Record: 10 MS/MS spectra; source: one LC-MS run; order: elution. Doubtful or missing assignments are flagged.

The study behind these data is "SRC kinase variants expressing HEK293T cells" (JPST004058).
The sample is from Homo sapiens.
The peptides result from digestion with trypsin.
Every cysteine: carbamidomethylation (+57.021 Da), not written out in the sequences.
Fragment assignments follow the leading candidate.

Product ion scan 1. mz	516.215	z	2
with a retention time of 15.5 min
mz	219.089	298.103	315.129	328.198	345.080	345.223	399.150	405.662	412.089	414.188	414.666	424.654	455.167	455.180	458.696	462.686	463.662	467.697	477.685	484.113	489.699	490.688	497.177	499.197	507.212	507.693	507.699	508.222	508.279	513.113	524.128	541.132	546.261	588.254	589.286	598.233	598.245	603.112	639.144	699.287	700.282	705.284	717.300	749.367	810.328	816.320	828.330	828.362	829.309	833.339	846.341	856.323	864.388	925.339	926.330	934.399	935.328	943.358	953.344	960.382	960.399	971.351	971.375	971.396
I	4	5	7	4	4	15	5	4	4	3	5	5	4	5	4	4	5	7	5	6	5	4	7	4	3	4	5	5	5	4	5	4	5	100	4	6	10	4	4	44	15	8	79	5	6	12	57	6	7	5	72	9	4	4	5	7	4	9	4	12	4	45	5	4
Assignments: 588.254 y4; 717.300 y5; 846.341 y6; 828.330 y6-H2O; 699.287 y5-H2O; 700.282 y5-NH3; 345.223 y3; 960.382 y7; 943.358 y7-NH3; 829.309 y6-NH3; 315.129 b3; 507.699 precursor-NH3++; 298.103 b3-NH3; 414.666 y6-H2O++; 328.198 y3-NH3; 507.212 precursor-H2O++
Candidate: ANEEY[+79.9663]GLR
P(correct): 0.99
Alternatives: none
Formula: C40H63N12O18P
Cleavages seen: 5 of 7

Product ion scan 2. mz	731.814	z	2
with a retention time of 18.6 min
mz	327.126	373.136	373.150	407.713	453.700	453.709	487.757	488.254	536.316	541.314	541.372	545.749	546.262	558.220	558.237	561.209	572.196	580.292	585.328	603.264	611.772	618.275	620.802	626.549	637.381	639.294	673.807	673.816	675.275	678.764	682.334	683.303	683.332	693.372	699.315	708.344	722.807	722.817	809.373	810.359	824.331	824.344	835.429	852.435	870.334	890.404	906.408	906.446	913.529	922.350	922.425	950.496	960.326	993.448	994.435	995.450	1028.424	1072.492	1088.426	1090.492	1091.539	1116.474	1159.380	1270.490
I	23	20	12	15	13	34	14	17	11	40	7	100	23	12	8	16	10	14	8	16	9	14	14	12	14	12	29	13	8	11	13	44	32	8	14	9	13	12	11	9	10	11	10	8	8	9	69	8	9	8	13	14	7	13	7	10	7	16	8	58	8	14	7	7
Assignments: 545.749 y10++; 906.408 y8; 1090.492 y10; 541.314 y5; 453.709 y8++; 373.136 b4; 603.264 y11++; 1072.492 y10-H2O; 722.807 precursor-H2O++; 993.448 y9; 824.344 b9-H3PO4; 1270.490 b13-H2O
Candidate: ADADPSPTS[+79.9663]PPTAR
P(correct): 0.80
Alternatives: ADADPSPT[+79.9663]SPPTAR, 0.05

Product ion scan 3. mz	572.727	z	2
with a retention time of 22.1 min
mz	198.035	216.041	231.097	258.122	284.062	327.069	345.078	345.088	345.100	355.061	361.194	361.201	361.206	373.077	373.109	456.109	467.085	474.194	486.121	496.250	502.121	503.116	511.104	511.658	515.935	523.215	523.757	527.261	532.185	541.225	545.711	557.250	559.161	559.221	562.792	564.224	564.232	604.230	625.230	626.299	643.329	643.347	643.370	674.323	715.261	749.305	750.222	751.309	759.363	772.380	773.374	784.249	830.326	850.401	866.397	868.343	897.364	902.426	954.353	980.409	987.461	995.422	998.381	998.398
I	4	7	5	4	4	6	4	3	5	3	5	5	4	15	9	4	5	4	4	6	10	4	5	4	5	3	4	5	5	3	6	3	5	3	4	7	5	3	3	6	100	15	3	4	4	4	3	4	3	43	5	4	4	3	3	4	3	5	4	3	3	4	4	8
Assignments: 643.329 y5; 772.380 y6; 373.077 b2; 502.121 b3; 216.041 a1; 564.224 precursor-NH3++; 626.299 y5-NH3; 361.201 y2; 258.122 AW internal; 784.249 b6; 345.088 a2
Candidate: Y[+79.9663]EEPNAWR
P(correct): 0.90
Alternatives: none
Formula: C48H66N13O18P
Cleavages seen: 3 of 7

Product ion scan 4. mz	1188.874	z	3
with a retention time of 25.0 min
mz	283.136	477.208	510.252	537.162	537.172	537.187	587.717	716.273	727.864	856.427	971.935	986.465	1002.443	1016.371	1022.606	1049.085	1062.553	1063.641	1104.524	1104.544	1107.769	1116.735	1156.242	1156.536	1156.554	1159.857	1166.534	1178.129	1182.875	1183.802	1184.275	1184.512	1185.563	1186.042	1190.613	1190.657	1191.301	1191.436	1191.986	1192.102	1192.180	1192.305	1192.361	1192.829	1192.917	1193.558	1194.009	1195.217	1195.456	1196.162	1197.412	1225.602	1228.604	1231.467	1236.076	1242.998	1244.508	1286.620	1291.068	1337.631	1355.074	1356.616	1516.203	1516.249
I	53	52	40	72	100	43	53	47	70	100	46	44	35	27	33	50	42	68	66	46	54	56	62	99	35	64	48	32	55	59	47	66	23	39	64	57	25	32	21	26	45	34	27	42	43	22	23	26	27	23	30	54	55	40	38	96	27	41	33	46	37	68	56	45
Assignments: 537.172 b5; 856.427 y9; 1182.875 precursor-H2O+++; 1337.631 y27++; 1355.074 b27++; 1185.563 y12
Candidate: S[+79.9663]SPGQPEAGPEGAQERPSQAAPAVEAEGPGSSQAPR
P(correct): 0.30
Alternatives: SS[+79.9663]PGQPEAGPEGAQERPSQAAPAVEAEGPGSSQAPR, 0.25

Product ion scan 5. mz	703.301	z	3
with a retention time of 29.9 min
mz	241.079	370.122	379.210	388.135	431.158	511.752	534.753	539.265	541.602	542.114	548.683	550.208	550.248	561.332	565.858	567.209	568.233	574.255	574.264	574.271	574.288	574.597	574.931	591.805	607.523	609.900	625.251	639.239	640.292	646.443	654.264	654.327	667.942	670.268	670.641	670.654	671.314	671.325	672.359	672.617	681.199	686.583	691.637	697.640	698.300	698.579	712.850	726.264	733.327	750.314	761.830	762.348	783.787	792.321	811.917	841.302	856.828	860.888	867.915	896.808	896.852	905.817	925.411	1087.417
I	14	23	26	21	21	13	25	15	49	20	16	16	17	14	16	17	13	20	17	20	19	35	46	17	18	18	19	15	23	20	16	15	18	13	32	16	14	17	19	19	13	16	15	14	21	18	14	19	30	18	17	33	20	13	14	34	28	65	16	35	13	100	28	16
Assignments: 860.888 y14++; 574.931 y14+++ 2nd isotope; 574.597 y14+++ isotope; 670.641 precursor-H3PO4+++; 733.327 y11++; 925.411 y15++; 370.122 b3-H2O; 640.292 y10++; 388.135 b3; 625.251 b6-H2O; 761.830 y12++; 574.264 y14+++; 1087.417 b9; 241.079 b2-H2O; 712.850 y12-H3PO4++; 568.233 b5-H2O
Candidate: EEEPTGWEEPS[+79.9663]PESIRR
P(correct): 0.60
Alternatives: EEEPTGWEEPSPES[+79.9663]IRR, 0.25

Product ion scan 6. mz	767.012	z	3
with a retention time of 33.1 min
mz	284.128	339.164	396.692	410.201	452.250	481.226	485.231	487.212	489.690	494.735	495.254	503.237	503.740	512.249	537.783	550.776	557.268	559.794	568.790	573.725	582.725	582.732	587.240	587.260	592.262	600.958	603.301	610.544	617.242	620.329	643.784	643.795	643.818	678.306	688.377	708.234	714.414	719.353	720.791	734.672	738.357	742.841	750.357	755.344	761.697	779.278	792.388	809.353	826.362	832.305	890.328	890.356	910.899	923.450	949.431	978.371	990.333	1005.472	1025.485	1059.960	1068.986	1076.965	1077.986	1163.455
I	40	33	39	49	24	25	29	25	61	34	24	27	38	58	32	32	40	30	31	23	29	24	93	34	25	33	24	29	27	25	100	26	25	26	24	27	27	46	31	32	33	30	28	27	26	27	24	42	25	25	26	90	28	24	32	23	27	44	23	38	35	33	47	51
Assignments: 489.690 y8++; 1163.455 y10; 410.201 b4-NH3; 719.353 b6-H2O; 1005.472 b9-H2O; 809.353 y7-H3PO4; 557.268 b5-NH3; 339.164 b3-NH3; 1076.965 b19++; 779.278 y6; 708.234 y5; 978.371 y8; 573.725 y10-NH3++
Candidate: QQVAFYGQTLGQAQAHS[+79.9663]QEQ
P(correct): 0.90
Alternatives: none
Formula: C95H144N29O36P
Cleavages seen: 5 of 19

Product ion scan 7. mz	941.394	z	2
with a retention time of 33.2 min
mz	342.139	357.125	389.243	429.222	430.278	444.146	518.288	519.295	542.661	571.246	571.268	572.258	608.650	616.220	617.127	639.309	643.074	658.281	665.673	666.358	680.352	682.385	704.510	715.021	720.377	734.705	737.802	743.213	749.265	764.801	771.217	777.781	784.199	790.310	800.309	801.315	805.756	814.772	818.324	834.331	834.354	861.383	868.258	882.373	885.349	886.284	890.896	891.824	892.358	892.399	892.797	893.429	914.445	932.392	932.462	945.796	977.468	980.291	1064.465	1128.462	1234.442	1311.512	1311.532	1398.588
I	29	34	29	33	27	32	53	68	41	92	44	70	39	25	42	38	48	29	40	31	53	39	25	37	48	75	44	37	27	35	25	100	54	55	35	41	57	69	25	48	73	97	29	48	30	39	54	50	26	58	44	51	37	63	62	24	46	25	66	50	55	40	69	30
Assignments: 777.781 y12++; 861.383 y7-H2O; 571.246 b4; 1311.532 y11; 1064.465 y9; 932.392 precursor-H2O++; 892.399 precursor-H3PO4++; 518.288 y4; 834.331 y13++; 800.309 b6-H2O; 389.243 y3; 658.281 b5; 818.324 b6
Candidate: TILY[+79.9663]SCGQDDMEITR
P(correct): 0.99
Alternatives: none
Formula: C74H121N20O31PS2
Cleavages seen: 7 of 14

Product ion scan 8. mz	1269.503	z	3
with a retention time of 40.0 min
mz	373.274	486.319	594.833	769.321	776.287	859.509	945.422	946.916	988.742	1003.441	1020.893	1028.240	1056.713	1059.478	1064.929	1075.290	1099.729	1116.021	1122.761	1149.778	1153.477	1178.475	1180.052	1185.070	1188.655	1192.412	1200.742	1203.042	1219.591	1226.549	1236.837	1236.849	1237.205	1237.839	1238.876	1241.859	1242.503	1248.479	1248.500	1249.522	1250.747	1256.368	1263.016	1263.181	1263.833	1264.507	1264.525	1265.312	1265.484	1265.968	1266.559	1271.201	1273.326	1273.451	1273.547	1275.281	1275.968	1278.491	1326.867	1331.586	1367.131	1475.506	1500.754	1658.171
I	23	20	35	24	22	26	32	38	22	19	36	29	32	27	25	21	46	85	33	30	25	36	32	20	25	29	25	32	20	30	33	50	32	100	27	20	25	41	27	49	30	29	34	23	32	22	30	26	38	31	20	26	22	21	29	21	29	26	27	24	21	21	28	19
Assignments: 1116.021 y19++; 1236.837 precursor-H3PO4+++; 1263.833 precursor-NH3+++; 945.422 y16++; 1059.478 y18++; 1075.290 b10; 1266.559 y22++
Candidate: M[+15.9949]ES[+79.9663]EGGADDSAEEGDLLDDDDNEDRGDDQLELIK
P(correct): 0.45
Alternatives: M[+15.9949]ESEGGADDS[+79.9663]AEEGDLLDDDDNEDRGDDQLELIK, 0.15

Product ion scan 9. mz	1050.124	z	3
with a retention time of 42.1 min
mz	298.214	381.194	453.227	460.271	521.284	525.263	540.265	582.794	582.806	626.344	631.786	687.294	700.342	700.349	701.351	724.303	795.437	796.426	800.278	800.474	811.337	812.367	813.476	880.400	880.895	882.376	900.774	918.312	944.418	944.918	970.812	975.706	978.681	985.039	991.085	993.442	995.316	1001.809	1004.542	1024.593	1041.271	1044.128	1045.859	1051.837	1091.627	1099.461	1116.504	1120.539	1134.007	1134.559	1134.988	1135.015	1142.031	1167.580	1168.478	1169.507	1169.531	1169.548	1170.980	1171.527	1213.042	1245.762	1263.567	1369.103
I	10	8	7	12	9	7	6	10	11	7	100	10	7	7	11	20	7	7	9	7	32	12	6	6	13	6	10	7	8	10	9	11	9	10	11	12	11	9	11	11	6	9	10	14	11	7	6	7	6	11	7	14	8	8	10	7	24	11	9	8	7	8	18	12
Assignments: 631.786 y11++; 811.337 y7; 724.303 y6; 298.214 b3; 582.794 y11-H3PO4++; 1168.478 y20++; 687.294 y12-NH3++; 1044.128 precursor-H2O+++; 381.194 PPW internal; 700.349 b7; 795.437 b8-H2O; 882.376 y8
Candidate: LALDGETLGEEEQEDEQPPWASPS[+79.9663]PTSR
P(correct): 0.65
Alternatives: LALDGETLGEEEQEDEQPPWASPSPTS[+79.9663]R, 0.15; LALDGETLGEEEQEDEQPPWASPSPT[+79.9663]SR, 0.10

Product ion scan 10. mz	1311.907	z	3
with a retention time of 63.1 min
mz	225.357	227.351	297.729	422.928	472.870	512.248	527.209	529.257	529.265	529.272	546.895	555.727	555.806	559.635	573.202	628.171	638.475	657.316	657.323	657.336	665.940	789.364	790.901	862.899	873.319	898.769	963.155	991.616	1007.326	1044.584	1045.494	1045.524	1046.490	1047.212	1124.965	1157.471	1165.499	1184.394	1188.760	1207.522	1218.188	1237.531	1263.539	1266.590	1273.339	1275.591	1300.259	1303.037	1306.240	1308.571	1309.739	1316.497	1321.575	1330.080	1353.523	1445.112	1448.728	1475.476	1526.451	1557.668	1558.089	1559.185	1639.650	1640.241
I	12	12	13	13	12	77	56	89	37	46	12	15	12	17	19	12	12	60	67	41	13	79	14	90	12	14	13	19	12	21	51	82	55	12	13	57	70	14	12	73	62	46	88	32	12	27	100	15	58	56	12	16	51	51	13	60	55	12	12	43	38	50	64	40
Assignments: 657.323 y6; 1445.112 b23++; 1306.240 precursor-NH3+++; 1046.490 y9 isotope; 1045.494 y9; 1321.575 b21-NH3++; 1330.080 b21++; 1557.668 b25++; 529.265 y5; 1275.591 y11
Candidate: DPEERPTFEY[+79.9663]LQSFLEDYFTATEPQYQPGENL
P(correct): 0.55
Alternatives: DPEERPTFEYLQSFLEDY[+79.9663]FTATEPQYQPGENL, 0.05